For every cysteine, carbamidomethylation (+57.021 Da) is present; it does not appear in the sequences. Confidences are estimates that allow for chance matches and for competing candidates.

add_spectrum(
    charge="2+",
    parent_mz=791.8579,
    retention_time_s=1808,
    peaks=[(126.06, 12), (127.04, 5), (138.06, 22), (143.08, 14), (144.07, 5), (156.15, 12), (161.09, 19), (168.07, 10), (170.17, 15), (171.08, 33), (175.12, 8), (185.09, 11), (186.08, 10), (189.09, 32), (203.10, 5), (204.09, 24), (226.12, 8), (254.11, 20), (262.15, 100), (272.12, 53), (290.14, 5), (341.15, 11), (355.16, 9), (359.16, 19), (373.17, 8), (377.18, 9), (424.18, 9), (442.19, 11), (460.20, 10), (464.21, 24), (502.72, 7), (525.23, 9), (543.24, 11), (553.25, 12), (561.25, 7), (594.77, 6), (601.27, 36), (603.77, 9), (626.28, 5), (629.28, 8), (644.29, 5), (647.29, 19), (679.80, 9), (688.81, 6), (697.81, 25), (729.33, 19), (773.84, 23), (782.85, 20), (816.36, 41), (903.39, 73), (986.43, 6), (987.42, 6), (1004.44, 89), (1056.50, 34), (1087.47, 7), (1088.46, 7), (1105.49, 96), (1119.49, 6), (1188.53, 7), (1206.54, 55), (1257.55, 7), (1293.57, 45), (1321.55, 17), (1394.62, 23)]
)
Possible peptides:
  STTSTTTSSQHSDSR - confident, 99%
Mods: none; Molecular formula: C59H99N21O30; Calculated monoisotopic mass: 1581.6867 Da; Error: +9.2 ppm; Share of listed intensity explained: 74%; Bonds covered: 12 of 14; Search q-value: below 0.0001; Source protein: Heat shock protein hsp21.4 (Hsp21.4, Q5R1P5); Protein positions: 60-74; Organism: Bombyx mori; Precursor neutral mass: 1581.701 Da; Order not fixed by the main ion series: S1-T2, S4-T5
Labelled peaks: y(1) = 175.12, y(2) = 262.15, y(3) = 377.18, y(4) = 464.21, y(5) = 601.27, y(6) = 729.33, y(7) = 816.36, y(8) = 903.39, y(9) = 1004.44, y(9) 2+ = 502.72, y(10) = 1105.49, y(10) 2+ = 553.25, y(12) = 1293.57, y(12) 2+ = 647.29, y(13) = 1394.62, y(13) 2+ = 697.81, b(2) = 189.09, b(3) = 290.14, b(11) = 1119.49, b(12) = 1206.54, b(12) 2+ = 603.77, b(13) = 1321.55, y(9)-H2O = 986.43, y(9)-NH3 = 987.42, y(10)-H2O = 1087.47, y(10)-NH3 = 1088.46, y(13)-H2O 2+ = 688.81, b(2)-H2O = 171.08, b(3)-H2O = 272.12, b(4)-H2O = 359.16, b(5)-H2O = 460.20, b(6)-H2O = 561.25, a(2) = 161.09, prec-H2O 2+ = 782.85, internal TT-H2O = 185.09, internal TT = 203.10

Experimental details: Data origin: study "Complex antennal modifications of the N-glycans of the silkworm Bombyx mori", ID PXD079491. The sample is from Bombyx mori. Sample details: extract: HILIC glycopeptide enrichment, trypsin in-solution digest. Proteolytic enzyme: trypsin. Fragmentation was carried out by HCD, with Q Exactive HF as the instrument.